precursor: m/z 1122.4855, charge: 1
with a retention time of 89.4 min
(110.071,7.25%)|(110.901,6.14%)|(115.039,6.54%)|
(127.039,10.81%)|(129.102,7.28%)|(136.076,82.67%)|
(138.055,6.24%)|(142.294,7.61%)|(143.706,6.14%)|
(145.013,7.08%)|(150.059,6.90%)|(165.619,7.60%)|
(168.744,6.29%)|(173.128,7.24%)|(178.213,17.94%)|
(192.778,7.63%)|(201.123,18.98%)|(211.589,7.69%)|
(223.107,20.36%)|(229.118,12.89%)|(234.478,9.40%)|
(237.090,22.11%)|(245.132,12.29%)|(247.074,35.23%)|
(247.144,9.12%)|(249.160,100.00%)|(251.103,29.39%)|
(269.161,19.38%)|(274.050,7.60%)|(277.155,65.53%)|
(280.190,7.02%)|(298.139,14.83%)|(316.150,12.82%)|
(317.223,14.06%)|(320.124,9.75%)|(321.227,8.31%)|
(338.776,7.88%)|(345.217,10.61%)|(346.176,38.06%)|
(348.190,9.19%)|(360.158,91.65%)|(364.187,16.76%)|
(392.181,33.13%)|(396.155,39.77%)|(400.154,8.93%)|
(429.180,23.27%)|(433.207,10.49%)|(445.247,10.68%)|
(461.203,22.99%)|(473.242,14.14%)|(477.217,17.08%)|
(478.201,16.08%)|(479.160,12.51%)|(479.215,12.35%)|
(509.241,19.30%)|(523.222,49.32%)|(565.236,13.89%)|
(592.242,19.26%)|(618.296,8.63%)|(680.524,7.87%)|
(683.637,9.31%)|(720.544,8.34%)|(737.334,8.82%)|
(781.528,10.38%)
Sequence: YLMDLSYSM, 98%
Modifications: none
Chemical formula: C50H75N9O16S2
Theoretical neutral mass: 1121.4773 Da
Error: +0.8 ppm
Matched intensity: 46%
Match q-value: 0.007
Marked peaks: {"a2": 249.160, "internal LMD": 360.158, "imm(Y)": 136.076, "b2": 277.155, "b4": 523.222, "internal LSY-H2O": 346.176, "y2": 237.090, "internal LSY": 364.187, "internal DLS-H2O": 298.139, "internal LMDL": 473.242, "internal DLS": 316.150, "internal DLSY": 479.215, "y3": 400.154, "b5-H2O": 618.296, "y1": 150.059}

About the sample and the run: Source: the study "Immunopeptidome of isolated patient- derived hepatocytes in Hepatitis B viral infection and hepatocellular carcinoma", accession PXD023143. Sample organism: Homo sapiens. The sample: extract: HLA-I bound peptides (immunoprecipitation). Protease treatment was omitted before the peptides were measured. Fragmentation by HCD; spectra measured on Orbitrap Fusion Lumos.